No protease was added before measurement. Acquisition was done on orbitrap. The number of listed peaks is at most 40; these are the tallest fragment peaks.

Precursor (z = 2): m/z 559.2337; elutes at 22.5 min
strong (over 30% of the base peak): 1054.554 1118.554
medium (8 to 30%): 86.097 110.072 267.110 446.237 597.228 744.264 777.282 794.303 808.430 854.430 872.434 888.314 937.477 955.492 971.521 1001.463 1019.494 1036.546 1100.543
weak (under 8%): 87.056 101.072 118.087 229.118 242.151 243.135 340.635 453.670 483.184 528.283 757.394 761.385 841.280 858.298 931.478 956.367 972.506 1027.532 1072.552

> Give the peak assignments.
267.110,b2 +HE
483.184,b4 +TD
597.228,b5 +N
744.264,b6 +M[Oxidation]
242.151,y2-18
243.135,y2-17
794.303,b7-64
841.280,b7-17
86.097,L/I immonium
87.056,N immonium
101.072,Q immonium
110.072,H immonium

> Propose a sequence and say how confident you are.
HETDNM[Oxidation]NQI
How sure: 0.99

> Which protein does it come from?
Serine/threonine-protein phosphatase 5 (PPP5C, P53041), residues 304 to 312.

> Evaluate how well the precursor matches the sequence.
The calculated value is m/z 559.2326, and the resulting error is +2.0 ppm.

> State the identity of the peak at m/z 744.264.
m/z 744.264 is b6: the first 6 residues (HETDNM), charge 1+.